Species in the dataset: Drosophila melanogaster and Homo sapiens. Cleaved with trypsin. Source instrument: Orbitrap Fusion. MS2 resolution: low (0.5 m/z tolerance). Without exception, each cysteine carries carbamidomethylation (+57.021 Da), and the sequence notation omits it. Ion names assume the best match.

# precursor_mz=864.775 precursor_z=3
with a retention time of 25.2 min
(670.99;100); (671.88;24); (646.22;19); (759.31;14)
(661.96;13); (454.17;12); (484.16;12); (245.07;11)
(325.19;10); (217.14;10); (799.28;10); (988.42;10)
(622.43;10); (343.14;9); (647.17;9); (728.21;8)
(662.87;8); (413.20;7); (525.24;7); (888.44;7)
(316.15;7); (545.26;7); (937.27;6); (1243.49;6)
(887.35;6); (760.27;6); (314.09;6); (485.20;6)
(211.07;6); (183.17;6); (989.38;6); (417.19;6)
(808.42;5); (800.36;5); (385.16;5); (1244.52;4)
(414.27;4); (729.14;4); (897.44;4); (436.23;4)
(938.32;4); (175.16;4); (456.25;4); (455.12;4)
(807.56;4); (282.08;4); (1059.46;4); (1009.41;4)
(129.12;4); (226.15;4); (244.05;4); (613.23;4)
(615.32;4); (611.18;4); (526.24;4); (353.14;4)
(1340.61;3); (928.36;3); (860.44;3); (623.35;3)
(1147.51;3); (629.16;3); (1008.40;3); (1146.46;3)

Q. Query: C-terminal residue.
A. It is arginine (R).

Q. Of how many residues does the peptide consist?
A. Its length is 24 residues.

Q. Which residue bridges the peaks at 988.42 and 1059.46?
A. The step is 71.04; alanine (A) has residue mass 71.04 and matches it.

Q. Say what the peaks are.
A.
  175.16 y1 +R
  417.19 y3 +NQ
  545.26 y4 +Q
  646.22 y5 +T
  759.31 y6 +I
  887.35 y7 +Q
  988.42 y8 +T
  1059.46 y9 +A
  1146.46 y10 +S
  1243.49 y11 +P
  622.43 y11++
  1340.61 y12 +P
  670.99 y12++
  897.44 y16++
  245.07 b2 +ML
  316.15 b3 +A
  413.20 b4 +P
  728.21 b7 +SEV
  799.28 b8 +A
  1009.41 b10 +PI
  661.96 y12-H2O++
  611.18 b6-H2O
  217.14 a2
  385.16 a4
  647.17 y5 M+1
  729.14 b7 M+1
  760.27 y6 M+1
  800.36 b8 M+1
  989.38 y8 M+1
  1244.52 y11 M+1

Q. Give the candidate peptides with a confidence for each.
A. MLAPSEVAPINEPPSATQITQNQR (confidence 99%)

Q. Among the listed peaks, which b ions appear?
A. b2, b3, b4, b7, b8 and b10.